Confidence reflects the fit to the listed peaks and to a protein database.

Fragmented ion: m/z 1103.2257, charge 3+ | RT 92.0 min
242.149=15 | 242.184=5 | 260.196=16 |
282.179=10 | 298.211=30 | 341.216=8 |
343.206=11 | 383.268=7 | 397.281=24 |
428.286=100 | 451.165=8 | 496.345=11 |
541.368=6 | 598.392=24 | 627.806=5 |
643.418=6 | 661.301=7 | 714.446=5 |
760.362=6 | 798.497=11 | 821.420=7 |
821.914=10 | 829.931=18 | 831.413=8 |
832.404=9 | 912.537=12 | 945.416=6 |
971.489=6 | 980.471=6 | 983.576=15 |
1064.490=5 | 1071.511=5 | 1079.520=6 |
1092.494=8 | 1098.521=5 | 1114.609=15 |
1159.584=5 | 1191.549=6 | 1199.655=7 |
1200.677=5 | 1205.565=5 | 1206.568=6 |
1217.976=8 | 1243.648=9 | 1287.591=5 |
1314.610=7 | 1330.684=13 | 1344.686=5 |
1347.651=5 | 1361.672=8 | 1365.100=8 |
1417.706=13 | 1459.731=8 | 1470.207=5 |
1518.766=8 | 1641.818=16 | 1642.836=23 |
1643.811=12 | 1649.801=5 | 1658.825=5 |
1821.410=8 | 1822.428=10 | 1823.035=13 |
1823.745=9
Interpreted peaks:
- y2 +LK, 260.196
- y4 +PA, 428.286
- y5 +L, 541.368
- y6 +G, 598.392
- y8 +SL, 798.497
- y9 +N, 912.537
- y10 +A, 983.576
- y11 +M, 1114.609
- y12 +E, 1243.648
- y13 +S, 1330.684
- y14 +S, 1417.706
- y15 +T, 1518.766
- y16 +M, 1649.801
- b3 +AIL, 298.211
- b4 +V, 397.281
- b5 +V, 496.345
- b6 +F, 643.418
- b7 +A, 714.446
- b11, 1199.655
- b13 +ME, 1459.731
- b15 +QA, 1658.825
- b15++, 829.931
- y2-H2O, 242.184
- b15-NH3, 1641.818
- b15-NH3++, 821.420
- b18-H2O++, 980.471
- int. LPA, 282.179
Top hit: AILVVFANKQDMEQAMTSSEMANSLGLPALK
Conf.: 99%
Competing matches: none close
Molecular formula: C143H239N37O46S3
Theoretical neutral mass: 3306.6662 Da
Bond coverage: 20 of 30
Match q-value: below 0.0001
Protein match: ADP-ribosylation factor-like protein 1 (ARL1, P40616)
Precursor neutral mass: 3306.655 Da

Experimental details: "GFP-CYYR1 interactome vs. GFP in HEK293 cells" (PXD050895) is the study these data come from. Species sampled: Homo sapiens. Conditions of this sample: strain: HEK293; material: cell lysate; extract: GFP-Trap affinity pull-down. Cleaved with trypsin. Recorded with HCD fragmentation (instrument: Q Exactive HF-X).